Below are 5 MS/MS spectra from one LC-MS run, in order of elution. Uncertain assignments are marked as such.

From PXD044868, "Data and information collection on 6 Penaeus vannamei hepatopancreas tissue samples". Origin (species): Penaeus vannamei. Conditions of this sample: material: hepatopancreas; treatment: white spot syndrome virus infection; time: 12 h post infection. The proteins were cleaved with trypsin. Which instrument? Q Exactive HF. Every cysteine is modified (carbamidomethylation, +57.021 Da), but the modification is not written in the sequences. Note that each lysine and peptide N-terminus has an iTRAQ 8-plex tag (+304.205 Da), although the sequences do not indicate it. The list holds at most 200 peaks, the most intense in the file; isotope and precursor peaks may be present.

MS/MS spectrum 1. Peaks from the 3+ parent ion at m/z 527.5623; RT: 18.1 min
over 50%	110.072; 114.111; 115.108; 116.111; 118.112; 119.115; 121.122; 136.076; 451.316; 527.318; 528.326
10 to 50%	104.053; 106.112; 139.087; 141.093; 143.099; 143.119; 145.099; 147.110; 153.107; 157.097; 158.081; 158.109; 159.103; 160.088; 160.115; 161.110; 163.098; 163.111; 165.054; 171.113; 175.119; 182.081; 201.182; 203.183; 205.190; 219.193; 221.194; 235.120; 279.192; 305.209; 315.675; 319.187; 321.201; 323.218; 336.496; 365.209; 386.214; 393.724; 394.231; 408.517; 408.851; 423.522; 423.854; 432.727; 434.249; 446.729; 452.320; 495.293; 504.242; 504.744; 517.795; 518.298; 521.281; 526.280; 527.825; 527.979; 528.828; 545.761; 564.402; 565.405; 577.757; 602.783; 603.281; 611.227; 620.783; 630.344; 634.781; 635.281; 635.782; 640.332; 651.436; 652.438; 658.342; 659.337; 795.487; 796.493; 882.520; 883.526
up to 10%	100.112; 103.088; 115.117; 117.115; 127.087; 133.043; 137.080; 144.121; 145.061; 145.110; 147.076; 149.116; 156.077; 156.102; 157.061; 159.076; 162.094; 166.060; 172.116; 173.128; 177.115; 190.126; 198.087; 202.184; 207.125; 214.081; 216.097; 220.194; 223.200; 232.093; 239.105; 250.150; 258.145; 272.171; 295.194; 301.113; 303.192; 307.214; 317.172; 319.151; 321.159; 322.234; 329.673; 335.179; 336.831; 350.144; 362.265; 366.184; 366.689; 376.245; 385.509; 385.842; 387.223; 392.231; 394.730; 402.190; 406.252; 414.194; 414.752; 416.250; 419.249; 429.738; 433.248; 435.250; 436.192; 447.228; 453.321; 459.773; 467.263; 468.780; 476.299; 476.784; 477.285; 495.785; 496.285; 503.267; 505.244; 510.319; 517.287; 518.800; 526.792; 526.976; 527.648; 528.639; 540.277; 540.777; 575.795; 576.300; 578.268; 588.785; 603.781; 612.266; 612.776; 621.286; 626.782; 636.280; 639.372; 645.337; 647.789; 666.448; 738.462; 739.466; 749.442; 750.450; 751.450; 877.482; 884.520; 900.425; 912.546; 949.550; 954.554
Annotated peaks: 182.081 y(1) +Y; 434.249 b(1) +E; 521.281 b(2) +S; 658.342 b(3) +H; 329.673 b(3)++; 446.729 b(5)++ +PH; 504.242 b(6)++ +D; 577.757 b(7)++ +M[Oxidation]; 634.781 b(8)++ +N; 503.267 b(2)-H2O; 640.332 b(3)-H2O; 406.252 a(1); 630.344 a(3); 350.144 int(PHD); 104.053 immonium M; 110.072 immonium H; 136.076 immonium Y; 305.209 tag ion; 114.111 reporter ion; 115.108 reporter ion; 115.117 reporter ion; 116.111 reporter ion; 117.115 reporter ion; 118.112 reporter ion; 119.115 reporter ion; 121.122 reporter ion; 137.080 immonium Y isotope; 435.250 b(1) isotope; 447.228 b(5)++ isotope; 504.744 b(6)++ isotope; 505.244 b(6)++ 2nd isotope; 635.281 b(8)++ isotope; 635.782 b(8)++ 2nd isotope; 636.280 b(8)++ 3rd isotope
Plausible peptides:
1. ESHPHDM[Oxidation]NMY: secure, 99%

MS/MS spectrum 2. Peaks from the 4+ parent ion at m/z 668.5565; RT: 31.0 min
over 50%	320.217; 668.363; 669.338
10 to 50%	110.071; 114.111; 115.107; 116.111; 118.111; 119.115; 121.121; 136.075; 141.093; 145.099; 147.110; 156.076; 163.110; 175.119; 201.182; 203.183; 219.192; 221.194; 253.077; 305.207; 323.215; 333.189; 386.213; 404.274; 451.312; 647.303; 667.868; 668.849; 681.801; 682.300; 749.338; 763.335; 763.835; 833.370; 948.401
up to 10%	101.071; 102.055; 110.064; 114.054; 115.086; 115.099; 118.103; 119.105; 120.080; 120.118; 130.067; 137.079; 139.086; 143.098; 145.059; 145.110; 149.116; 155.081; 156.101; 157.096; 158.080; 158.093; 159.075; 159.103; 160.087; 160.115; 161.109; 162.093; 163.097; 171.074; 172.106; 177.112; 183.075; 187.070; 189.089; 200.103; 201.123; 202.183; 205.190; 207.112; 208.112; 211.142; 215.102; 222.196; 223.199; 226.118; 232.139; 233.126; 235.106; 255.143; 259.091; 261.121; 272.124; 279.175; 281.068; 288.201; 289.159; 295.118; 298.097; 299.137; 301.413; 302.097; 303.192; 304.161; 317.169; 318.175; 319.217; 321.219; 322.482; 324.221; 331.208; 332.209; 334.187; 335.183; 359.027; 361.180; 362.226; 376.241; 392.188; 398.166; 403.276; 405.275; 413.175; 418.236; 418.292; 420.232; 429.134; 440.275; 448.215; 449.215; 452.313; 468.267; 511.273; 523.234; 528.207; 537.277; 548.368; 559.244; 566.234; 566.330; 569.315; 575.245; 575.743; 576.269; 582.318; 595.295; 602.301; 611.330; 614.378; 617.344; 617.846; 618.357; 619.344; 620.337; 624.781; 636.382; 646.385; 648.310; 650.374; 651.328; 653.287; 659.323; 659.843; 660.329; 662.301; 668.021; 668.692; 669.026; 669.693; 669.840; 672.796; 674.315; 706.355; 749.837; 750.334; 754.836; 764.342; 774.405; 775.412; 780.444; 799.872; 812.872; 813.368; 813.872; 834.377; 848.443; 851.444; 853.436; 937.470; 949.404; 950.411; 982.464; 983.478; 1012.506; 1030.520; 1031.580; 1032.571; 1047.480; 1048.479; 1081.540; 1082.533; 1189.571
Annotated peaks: 175.119 y(1) +R; 232.139 y(2) +G; 333.189 y(3) +T; 448.215 y(4) +D; 576.269 y(5) +Q; 647.303 y(6) +A; 833.370 y(8) +GE; 948.401 y(9) +D; 1047.480 y(10) +V; 602.301 b(2) +CH; 575.245 b(7)++; 624.781 b(8)++ +V; 653.287 b(9)++ +G; 681.801 b(10)++ +G; 763.335 b(11)++ +Y; 812.872 b(12)++ +V; 158.093 y(1)-NH3; 559.244 y(5)-NH3; 566.234 b(7)-H2O++; 672.796 b(10)-H2O++; 754.836 b(11)-NH3++; 272.124 int(DVG); 302.097 int(DGE); 101.071 immonium Q; 102.055 immonium E; 110.071 immonium H; 136.075 immonium Y; 114.111 reporter ion; 115.107 reporter ion; 116.111 reporter ion; 118.103 reporter ion; 118.111 reporter ion; 119.105 reporter ion; 119.115 reporter ion; 120.118 reporter ion; 121.121 reporter ion; 137.079 immonium Y isotope; 449.215 y(4) isotope; 575.743 b(7)++ isotope; 648.310 y(6) isotope; 682.300 b(10)++ isotope; 763.835 b(11)++ isotope; 764.342 b(11)++ 2nd isotope; 813.368 b(12)++ isotope; 813.872 b(12)++ 2nd isotope; 834.377 y(8) isotope; 949.404 y(9) isotope; 950.411 y(9) 2nd isotope; 1048.479 y(10) isotope
Plausible peptides:
1. CHMVSN[Deamidated]DVGGYVVDGEAQDTGR: probable, 90%

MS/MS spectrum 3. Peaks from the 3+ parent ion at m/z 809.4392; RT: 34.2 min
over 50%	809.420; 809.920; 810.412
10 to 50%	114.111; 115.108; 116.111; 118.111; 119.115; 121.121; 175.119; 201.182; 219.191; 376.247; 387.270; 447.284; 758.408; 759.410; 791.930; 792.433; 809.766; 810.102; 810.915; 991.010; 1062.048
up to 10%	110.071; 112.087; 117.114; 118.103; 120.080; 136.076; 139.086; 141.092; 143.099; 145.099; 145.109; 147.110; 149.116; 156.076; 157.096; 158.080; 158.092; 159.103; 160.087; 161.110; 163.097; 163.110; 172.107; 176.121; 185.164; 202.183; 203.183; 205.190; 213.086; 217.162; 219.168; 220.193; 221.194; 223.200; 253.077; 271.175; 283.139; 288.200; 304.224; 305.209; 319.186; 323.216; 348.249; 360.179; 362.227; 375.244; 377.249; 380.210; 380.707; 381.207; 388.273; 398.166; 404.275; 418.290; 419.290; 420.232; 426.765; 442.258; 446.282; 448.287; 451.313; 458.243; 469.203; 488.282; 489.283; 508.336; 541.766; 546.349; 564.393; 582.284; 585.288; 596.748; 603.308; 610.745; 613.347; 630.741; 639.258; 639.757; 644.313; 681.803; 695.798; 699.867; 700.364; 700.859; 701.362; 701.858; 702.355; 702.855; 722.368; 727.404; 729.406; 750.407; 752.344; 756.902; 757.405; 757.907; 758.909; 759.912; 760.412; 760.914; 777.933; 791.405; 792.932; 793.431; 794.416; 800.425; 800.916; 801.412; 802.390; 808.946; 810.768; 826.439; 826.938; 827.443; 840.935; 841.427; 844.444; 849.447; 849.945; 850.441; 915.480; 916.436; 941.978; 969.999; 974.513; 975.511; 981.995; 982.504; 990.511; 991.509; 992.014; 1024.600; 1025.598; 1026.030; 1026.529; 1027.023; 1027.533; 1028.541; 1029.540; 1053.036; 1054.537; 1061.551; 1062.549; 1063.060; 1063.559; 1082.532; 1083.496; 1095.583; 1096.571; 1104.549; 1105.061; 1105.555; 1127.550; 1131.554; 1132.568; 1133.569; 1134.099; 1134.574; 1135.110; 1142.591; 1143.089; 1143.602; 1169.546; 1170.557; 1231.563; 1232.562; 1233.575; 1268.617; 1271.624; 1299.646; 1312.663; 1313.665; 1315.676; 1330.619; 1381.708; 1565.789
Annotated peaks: 175.119 y(1) +R; 488.282 y(4) +AIE; 603.308 y(5) +D; 759.410 y(6) +R; 380.210 y(6)++; 699.867 y(12)++; 791.930 y(14)++ +AI; 849.447 y(15)++ +N[Deamidated]; 941.978 y(17)++ +GQ; 990.511 y(18)++ +P; 1026.030 y(19)++ +A; 376.247 b(1) +A; 447.284 b(2) +A; 844.444 b(6); 915.480 b(7) +A; 969.999 b(16)++; 158.092 y(1)-NH3; 1082.532 y(9)-NH3; 541.766 y(9)-NH3++; 1169.546 y(10)-NH3; 1268.617 y(11)-NH3; 1381.708 y(12)-NH3; 840.935 y(15)-NH3++; 981.995 y(18)-NH3++; 826.439 b(6)-H2O; 348.249 a(1); 419.290 a(2); 283.139 int(PGQ); 398.166 int(PGQN[Deamidated]); 469.203 int(PGQN[Deamidated]A); 582.284 int(PGQN[Deamidated]AI); 112.087 immonium R-NH3; 114.111 reporter ion; 115.108 reporter ion; 116.111 reporter ion; 117.114 reporter ion; 118.103 reporter ion; 118.111 reporter ion; 119.115 reporter ion; 121.121 reporter ion; 176.121 y(1) isotope; 377.249 b(1) isotope; 448.287 b(2) isotope; 489.283 y(4) isotope; 760.412 y(6) isotope; 792.433 y(14)++ isotope; 792.932 y(14)++ 2nd isotope; 793.431 y(14)++ 3rd isotope; 849.945 y(15)++ isotope; 850.441 y(15)++ 2nd isotope; 982.504 y(18)-NH3++ isotope; 991.010 y(18)++ isotope; 991.509 y(18)++ 2nd isotope; 992.014 y(18)++ 3rd isotope; 1026.529 y(19)++ isotope; 1027.023 y(19)++ 2nd isotope; 1027.533 y(19)++ 3rd isotope; 1170.557 y(10)-NH3 isotope
Plausible peptides:
1. AAPGQN[Deamidated]AILVSPQDRDAIER: secure, 98%

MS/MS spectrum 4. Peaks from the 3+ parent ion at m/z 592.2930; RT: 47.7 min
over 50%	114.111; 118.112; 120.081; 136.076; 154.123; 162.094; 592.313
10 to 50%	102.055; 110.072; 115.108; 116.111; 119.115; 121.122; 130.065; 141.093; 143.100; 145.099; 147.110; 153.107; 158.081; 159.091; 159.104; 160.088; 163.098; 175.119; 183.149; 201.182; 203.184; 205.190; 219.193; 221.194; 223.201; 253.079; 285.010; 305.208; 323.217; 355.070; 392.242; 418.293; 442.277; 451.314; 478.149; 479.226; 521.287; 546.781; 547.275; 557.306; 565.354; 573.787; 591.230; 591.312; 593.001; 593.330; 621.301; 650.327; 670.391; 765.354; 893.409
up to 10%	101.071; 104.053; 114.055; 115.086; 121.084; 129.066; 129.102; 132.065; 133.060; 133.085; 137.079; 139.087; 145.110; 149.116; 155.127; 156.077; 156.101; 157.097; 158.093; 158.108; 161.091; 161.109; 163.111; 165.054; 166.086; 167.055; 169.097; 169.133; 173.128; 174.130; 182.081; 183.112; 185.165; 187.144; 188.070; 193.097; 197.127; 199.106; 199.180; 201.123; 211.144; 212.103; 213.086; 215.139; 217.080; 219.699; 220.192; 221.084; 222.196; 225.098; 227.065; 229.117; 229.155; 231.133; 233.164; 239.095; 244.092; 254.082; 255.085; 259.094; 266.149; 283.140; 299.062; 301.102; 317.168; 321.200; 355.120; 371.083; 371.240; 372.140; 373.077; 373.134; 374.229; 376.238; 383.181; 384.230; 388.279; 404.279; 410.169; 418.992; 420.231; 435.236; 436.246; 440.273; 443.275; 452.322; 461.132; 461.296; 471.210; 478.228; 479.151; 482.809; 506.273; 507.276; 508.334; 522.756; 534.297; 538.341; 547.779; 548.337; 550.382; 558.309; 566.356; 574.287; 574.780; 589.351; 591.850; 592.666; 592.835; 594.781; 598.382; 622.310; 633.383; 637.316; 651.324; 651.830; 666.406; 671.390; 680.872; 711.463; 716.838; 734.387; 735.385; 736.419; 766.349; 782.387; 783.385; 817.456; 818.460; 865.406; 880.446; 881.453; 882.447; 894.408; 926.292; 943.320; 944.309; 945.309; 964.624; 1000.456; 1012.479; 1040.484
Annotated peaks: 175.119 y(1) +R; 435.236 y(3) +LM[Oxidation]; 506.273 y(4) +A; 621.301 y(5) +D; 734.387 y(6) +L; 881.453 y(7) +F; 392.242 b(1) +S; 521.287 b(2) +E; 650.327 b(3) +E; 765.354 b(4) +D; 893.409 b(5) +Q; 1040.484 b(6) +F; 158.093 y(1)-NH3; 371.240 y(3)-CH4SO; 442.277 y(4)-CH4SO; 557.306 y(5)-CH4SO; 670.391 y(6)-CH4SO; 817.456 y(7)-CH4SO; 1012.479 a(6); 101.071 immonium Q; 102.055 immonium E; 104.053 immonium M; 114.111 reporter ion; 115.108 reporter ion; 116.111 reporter ion; 118.112 reporter ion; 119.115 reporter ion; 121.122 reporter ion; 507.276 y(4) isotope; 558.309 y(5)-CH4SO isotope; 622.310 y(5) isotope; 651.324 b(3) isotope; 671.390 y(6)-CH4SO isotope; 735.385 y(6) isotope; 818.460 y(7)-CH4SO isotope; 894.408 b(5) isotope
Plausible peptides:
1. SEEDQFLDALM[Oxidation]R via the M+1 peak: probable, 90%

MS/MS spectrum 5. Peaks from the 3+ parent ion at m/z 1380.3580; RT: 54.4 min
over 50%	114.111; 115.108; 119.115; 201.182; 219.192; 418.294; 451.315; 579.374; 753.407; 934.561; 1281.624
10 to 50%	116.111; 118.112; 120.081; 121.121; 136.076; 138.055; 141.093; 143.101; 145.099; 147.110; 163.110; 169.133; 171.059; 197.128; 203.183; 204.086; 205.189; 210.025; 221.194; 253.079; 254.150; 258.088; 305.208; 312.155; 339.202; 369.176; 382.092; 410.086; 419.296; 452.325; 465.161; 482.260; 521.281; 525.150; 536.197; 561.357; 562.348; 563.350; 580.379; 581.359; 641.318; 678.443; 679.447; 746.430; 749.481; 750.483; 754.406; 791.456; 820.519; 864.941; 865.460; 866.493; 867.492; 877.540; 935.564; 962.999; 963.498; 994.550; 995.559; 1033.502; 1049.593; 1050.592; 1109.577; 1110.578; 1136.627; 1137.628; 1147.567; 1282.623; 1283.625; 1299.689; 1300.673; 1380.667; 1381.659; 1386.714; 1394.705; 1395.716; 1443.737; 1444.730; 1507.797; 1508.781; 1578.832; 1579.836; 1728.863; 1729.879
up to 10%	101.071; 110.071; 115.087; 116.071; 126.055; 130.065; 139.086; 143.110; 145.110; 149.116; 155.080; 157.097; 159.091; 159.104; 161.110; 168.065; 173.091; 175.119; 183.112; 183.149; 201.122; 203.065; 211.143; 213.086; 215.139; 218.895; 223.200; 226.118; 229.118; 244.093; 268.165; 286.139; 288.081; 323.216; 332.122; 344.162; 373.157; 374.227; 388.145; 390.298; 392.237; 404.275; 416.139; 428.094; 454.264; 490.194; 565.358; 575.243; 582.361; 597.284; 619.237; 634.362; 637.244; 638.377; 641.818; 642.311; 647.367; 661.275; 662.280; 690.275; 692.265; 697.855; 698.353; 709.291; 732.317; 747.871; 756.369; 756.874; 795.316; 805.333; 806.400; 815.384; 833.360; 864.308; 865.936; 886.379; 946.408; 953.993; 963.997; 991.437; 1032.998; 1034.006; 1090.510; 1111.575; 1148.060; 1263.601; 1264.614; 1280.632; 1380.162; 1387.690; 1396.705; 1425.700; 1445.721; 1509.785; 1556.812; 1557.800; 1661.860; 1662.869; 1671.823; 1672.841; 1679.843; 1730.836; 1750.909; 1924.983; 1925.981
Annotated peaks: 451.315 y(1) +K; 579.374 y(2) +Q; 678.443 y(3) +V; 749.481 y(4) +A; 820.519 y(5) +A; 877.540 y(6) +G; 934.561 y(7) +G; 1049.593 y(8) +D; 1136.627 y(9) +S; 1299.689 y(10) +Y; 1386.714 y(11) +S; 1443.737 y(12) +G; 1556.812 y(13) +L; 1728.863 y(15) +GN[Deamidated]; 864.941 y(15)++; 1924.983 y(17) +PV; 962.999 y(17)++; 1280.632 y(23)++; 418.294 b(1) +I; 581.359 b(2) +Y; 638.377 b(3) +G; 753.407 b(4) +D; 866.493 b(5) +I; 994.550 b(6) +Q; 1109.577 b(7) +D; 1281.624 b(9) +GD; 1394.705 b(10) +L; 1507.797 b(11) +L; 1578.832 b(12) +A; 1750.909 b(14) +TA; 562.348 y(2)-NH3; 953.993 y(17)-H2O++; 1263.601 b(9)-H2O; 1661.860 b(13)-H2O; 390.298 a(1); 155.080 int(AT-H2O); 157.097 int(VG); 169.133 int(PV-CO); 173.091 int(AT); 197.128 int(PV); 201.122 int(DI-CO); 203.065 int(SD); 213.086 int(DP); 229.118 int(DI); 244.093 int(QD); 254.150 int(PVG); 286.139 int(GDI); 288.081 int(DGD); 312.155 int(DPV); 369.176 int(DPVG); 416.139 int(QDGD); 482.260 int(PVGN[Deamidated]L); 101.071 immonium Q; 136.076 immonium Y; 114.111 reporter ion; 115.108 reporter ion; 116.111 reporter ion; 118.112 reporter ion; 119.115 reporter ion; 121.121 reporter ion; 419.296 b(1) isotope; 563.350 y(2)-NH3 isotope; 580.379 y(2) isotope; 582.361 b(2) isotope; 679.447 y(3) isotope; 750.483 y(4) isotope; 754.406 b(4) isotope; 867.492 b(5) isotope; 935.564 y(7) isotope; 963.498 y(17)++ isotope; 963.997 y(17)++ 2nd isotope; 995.559 b(6) isotope; 1050.592 y(8) isotope; 1110.578 b(7) isotope; 1111.575 b(7) 2nd isotope; 1137.628 y(9) isotope; 1264.614 b(9)-H2O isotope; 1282.623 b(9) isotope; 1283.625 b(9) 2nd isotope; 1395.716 b(10) isotope; 1444.730 y(12) isotope; 1445.721 y(12) 2nd isotope; 1579.836 b(12) isotope; 1662.869 b(13)-H2O isotope; 1729.879 y(15) isotope; 1925.981 y(17) isotope
Plausible peptides:
1. IYGDIQDGDLLATANSFDPVGN[Deamidated]LGSYSDGGAAVQK via the M+1 peak: uncertain, 60%
2. IYGDIQDGDLLATAN[Deamidated]SFDPVGN[Deamidated]LGSYSDGGAAVQK: outside chance, 25%
Deamidation and a 13C precursor both add about 1 Da.